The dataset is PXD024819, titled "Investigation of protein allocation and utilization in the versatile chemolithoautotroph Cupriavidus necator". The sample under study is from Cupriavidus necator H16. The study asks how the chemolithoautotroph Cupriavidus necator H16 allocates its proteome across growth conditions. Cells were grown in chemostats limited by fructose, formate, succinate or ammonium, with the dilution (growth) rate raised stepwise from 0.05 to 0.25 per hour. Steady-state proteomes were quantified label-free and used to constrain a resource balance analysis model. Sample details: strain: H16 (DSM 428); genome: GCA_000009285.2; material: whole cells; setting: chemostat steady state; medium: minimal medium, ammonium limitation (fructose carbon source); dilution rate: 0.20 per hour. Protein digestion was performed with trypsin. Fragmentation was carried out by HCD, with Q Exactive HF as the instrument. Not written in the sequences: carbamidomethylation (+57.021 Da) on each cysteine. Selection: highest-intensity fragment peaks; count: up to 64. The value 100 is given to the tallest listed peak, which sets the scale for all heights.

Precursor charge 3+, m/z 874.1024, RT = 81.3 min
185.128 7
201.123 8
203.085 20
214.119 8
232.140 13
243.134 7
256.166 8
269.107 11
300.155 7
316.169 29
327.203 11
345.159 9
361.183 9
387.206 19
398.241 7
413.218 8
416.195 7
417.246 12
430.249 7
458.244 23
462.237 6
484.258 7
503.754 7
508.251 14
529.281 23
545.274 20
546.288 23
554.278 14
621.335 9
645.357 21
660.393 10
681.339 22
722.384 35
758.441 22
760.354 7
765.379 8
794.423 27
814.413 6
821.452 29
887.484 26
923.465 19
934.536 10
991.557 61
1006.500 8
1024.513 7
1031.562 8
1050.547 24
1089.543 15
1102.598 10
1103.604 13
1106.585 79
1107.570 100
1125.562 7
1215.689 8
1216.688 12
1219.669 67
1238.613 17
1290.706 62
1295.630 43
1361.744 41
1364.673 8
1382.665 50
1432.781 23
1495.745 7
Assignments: 417.25 = y3, 546.29 = y4, 645.36 = y5, 758.44 = y6, 887.48 = y7, 1050.55 = y8, 1107.57 = y9, 1238.61 = y10, 1295.63 = y11, 1382.67 = y12, 1495.75 = y13, 269.11 = b2, 681.34 = b6, 794.42 = b7, 923.47 = b8, 462.24 = b8++, 1024.51 = b9, 1125.56 = b10, 1006.50 = b9-H2O, 503.75 = b9-H2O++, 185.13 = internal-LA, 201.12 = internal-LS, 243.13 = internal-IE, 300.16 = internal-LAD
Proposed sequence: MHLADLIETTLSGMGYELVELER
Est. probability: 99%
Competing matches: none
Theoretical neutral mass: 2619.2924 Da | Precursor mass error: -2.7 ppm | Source protein: Ribosome maturation factor RimP (rimP, Q0K9B7) | Taxon: Cupriavidus necator | Precursor neutral mass: 2619.285 Da | Order not fixed by the main ion series: M1-H2, L3-L6, L21-R23